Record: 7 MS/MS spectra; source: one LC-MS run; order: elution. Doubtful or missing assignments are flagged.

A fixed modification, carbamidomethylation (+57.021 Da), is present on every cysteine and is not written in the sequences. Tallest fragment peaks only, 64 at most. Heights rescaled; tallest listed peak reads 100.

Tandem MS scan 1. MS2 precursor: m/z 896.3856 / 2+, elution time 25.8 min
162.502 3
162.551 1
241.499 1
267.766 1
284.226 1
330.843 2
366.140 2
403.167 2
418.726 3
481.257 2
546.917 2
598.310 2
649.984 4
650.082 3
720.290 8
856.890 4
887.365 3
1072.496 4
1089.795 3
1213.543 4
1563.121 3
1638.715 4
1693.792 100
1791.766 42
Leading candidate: SPARS[Phospho]PAPLDQPCCR - 30%; alternatively S[Phospho]PARSPAPLDQPCCR - 25%; alternatively another sequence or form - 45%
The doubt is over which residue is modified.
Marked peaks, taking the likeliest candidate:
1791.77 parent
720.29 y5
1213.54 y10
1072.50 b10
887.37 parent-H2O++
481.26 b5-H3PO4

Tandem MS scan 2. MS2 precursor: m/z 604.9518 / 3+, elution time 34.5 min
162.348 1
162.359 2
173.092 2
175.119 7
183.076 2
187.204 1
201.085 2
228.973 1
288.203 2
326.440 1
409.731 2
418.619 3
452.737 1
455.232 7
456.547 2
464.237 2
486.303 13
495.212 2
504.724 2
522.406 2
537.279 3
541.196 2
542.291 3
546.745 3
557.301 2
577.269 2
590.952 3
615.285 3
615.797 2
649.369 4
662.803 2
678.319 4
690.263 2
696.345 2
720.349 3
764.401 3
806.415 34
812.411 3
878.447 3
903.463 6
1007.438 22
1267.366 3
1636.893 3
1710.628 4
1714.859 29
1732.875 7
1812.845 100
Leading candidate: GRESFTKPPCS[Phospho]PTLR - 99%
Modifications: phosphorylation on S11 | Calculated mass: 1811.8390 Da | Bonds covered: 7 of 14
Marked peaks:
1812.85 parent
806.42 b7
1007.44 y8
486.30 y4
455.23 y8-H3PO4++
175.12 y1
903.46 b8
678.32 b6
812.41 y7-H3PO4
615.29 b11-H3PO4++
577.27 b5
288.20 y2
495.21 y8-H2O++

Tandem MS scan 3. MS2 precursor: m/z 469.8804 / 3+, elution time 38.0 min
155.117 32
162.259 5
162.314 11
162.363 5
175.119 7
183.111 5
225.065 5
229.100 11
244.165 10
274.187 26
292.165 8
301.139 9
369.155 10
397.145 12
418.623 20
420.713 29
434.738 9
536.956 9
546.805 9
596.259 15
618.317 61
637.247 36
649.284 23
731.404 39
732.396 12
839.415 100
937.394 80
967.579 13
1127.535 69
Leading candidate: S[Phospho]LDSGHLSQEVR - 85%; alternatively SLDS[Phospho]GHLSQEVR - 15%
The doubt is over which residue is modified.
Modifications: phosphorylation on S1 | Calculated mass: 1406.6191 Da | Bonds covered: 6 of 11
Marked peaks, taking the likeliest candidate:
1127.54 y10
618.32 y5
731.40 y6
274.19 y2
397.15 int. DSGH
434.74 y7++
175.12 y1
183.11 b2-H3PO4

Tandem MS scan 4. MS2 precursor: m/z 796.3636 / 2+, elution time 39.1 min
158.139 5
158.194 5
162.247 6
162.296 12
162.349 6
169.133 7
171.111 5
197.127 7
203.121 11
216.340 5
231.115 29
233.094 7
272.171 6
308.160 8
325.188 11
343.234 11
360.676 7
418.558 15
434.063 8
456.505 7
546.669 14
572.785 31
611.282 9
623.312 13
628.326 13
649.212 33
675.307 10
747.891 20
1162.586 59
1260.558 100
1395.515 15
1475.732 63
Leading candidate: VMTPVTS[Phospho]GKTS[Phospho]PVK - 35%; alternatively VMTPVT[Phospho]SGKTS[Phospho]PVK - 30%; alternatively VMTPVTS[Phospho]GKT[Phospho]SPVK - 10%; alternatively VMTPVT[Phospho]SGKT[Phospho]SPVK - 5%; alternatively another sequence or form - 20%
The doubt is over which residue is modified.
Marked peaks, taking the likeliest candidate:
1260.56 y11
1162.59 y11-H3PO4
231.12 b2
343.23 y3
203.12 a2
611.28 y5

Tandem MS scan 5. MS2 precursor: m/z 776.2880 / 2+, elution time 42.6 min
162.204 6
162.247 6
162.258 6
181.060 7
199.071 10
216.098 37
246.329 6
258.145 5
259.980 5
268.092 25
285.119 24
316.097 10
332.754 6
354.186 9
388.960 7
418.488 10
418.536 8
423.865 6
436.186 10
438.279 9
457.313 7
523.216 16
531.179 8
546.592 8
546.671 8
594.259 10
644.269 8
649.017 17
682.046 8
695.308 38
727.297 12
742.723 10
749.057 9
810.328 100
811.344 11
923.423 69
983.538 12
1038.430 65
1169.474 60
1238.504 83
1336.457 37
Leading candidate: SQS[Phospho]MDIDTASCEK - 99%
Modifications: phosphorylation on S3 | Calculated mass: 1550.5630 Da | Bonds covered: 9 of 12
Marked peaks:
810.33 y7
1238.50 y11-H3PO4
923.42 y8
1038.43 y9
1169.47 y10
695.31 y6
1336.46 y11
216.10 b2
285.12 b3-H3PO4
523.22 y4
727.30 parent-H3PO4++
199.07 b2-NH3
594.26 y5
436.19 y3
644.27 b6-H3PO4
531.18 b5-H3PO4
258.15 y2-H2O

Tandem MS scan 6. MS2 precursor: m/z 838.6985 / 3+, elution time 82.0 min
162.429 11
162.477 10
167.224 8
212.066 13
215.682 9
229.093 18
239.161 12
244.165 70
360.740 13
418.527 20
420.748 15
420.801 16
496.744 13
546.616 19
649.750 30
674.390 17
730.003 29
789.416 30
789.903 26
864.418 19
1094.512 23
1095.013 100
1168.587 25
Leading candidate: NNPENFS[Phospho]GEGKDLNEDGYPIPK - 60%; alternatively another sequence or form - 40%
Marked peaks:
244.17 y2
789.42 y7
1094.51 y20-H3PO4++
229.09 b2
674.39 y6
212.07 b2-NH3

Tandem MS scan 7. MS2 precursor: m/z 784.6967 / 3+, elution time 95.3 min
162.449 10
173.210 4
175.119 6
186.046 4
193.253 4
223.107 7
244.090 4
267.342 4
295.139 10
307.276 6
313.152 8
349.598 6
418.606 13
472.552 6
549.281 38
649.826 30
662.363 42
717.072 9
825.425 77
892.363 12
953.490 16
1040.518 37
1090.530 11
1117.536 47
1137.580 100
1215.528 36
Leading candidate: YS[Phospho]GALRSSGANAPSQYITAAMR - 50%; alternatively YSGALRSS[Phospho]GANAPSQYITAAMR - 20%; alternatively YSGALRS[Phospho]SGANAPSQYITAAMR - 20%
The doubt is over which residue is modified.
Marked peaks, taking the likeliest candidate:
1137.58 y10
825.43 y7
1117.54 b12-H3PO4
662.36 y6
549.28 y5
1040.52 y9
1215.53 b12
953.49 y8
295.14 int. PSQ-H2O
313.15 int. PSQ
175.12 y1

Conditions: Source organism: Carassius carassius. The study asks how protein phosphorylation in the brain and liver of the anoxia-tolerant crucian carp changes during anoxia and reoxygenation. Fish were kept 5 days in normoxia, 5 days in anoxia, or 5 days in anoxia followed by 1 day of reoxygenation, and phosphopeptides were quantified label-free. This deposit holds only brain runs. The sample: material: brain; extract: phosphopeptides (TiO2 enrichment). The peptides come from proteins digested with trypsin. Acquisition instrument: Q Exactive.